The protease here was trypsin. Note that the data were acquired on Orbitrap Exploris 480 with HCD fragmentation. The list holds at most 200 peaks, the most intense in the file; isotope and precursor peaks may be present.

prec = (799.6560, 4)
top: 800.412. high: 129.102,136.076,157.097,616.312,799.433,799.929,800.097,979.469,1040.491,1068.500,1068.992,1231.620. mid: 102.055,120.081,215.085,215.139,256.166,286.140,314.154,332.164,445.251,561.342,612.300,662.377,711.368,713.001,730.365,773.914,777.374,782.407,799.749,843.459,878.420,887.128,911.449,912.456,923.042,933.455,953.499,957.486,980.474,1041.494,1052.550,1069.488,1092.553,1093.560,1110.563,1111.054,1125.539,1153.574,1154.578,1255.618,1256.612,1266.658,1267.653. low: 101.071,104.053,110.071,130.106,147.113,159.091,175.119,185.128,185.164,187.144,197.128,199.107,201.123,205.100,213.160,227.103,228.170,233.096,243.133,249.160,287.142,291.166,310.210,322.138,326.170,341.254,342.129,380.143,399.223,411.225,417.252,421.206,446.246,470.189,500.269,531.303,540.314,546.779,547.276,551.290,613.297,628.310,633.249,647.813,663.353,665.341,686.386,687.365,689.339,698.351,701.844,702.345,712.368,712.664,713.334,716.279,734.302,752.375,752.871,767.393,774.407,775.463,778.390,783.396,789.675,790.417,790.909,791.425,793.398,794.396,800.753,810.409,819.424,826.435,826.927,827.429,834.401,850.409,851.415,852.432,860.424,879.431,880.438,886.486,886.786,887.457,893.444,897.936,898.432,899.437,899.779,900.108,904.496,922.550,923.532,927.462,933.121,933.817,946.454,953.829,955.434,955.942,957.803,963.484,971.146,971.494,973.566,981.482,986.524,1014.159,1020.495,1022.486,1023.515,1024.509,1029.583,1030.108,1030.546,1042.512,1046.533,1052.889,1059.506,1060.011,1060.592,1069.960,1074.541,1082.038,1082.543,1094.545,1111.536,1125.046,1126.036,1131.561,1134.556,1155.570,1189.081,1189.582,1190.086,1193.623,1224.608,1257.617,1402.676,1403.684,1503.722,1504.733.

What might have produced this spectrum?
GVELTGYVKIPEDGAYTFYLTTDENKGSK
Reliability: good, 90%
Other possibilities: none found

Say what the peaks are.
147.113 y1 | 291.166 y3 | 777.374 y7 | 878.420 y8 | 979.469 y9 | 1092.553 y10 | 546.779 y10(2+) | 1255.618 y11 | 628.310 y11(2+) | 1402.676 y12 | 701.844 y12(2+) | 1503.722 y13 | 752.375 y13(2+) | 897.936 y16(2+) | 955.434 y17(2+) | 1068.500 y19(2+) | 712.664 y19(3+) | 1125.046 y20(2+) | 1189.081 y21(2+) | 899.437 y24(3+) | 933.121 y25(3+) | 157.097 b2 | 286.140 b3 | 399.223 b4 | 500.269 b5 | 819.424 b8 | 1060.592 b10 | 1074.541 y10-18 | 129.102 a2 | 791.425 a8 | 187.144 int. LT-28 | 197.128 int. LT-18 | 199.107 int. PE-28 | 215.139 int. LT | 227.103 int. PE | 228.170 int. VK | 243.133 int. EL | 322.138 int. TGY | 341.254 int. VKI | 342.129 int. PED | 421.206 int. TGYV | 470.189 int. PEDGA | 633.249 int. PEDGAY | 102.055 E immonium | 120.081 F immonium | 136.076 Y immonium | 130.106 a2+i | 287.142 b3+i | 547.276 y10(2+)+i | 702.345 y12(2+)+i | 713.001 y19(3+)+i | 713.334 y19(3+)+2i | 752.871 y13(2+)+i | 879.431 y8+i | 880.438 y8+2i | 898.432 y16(2+)+i | 933.455 y25(3+)+i | 955.942 y17(2+)+i | 980.474 y9+i | 981.482 y9+2i | 1068.992 y19(2+)+i | 1069.488 y19(2+)+2i | 1093.560 y10+i | 1125.539 y20(2+)+i | 1126.036 y20(2+)+2i | 1189.582 y21(2+)+i | 1190.086 y21(2+)+2i | 1256.612 y11+i | 1257.617 y11+2i | 1403.684 y12+i | 1504.733 y13+i
Apparently also in the isolation window: MTVLLEEAVNSYTK (2+, m/z 799.42): 233.096 b2 | 332.164 b3 | 411.225 y3 | 445.251 b4 | 612.300 y5 | 711.368 y6 | 782.407 y7 | 887.457 b8 | 911.449 y8 | 986.524 b9 | 1040.491 y9 | 1153.574 y10 | 1266.658 y11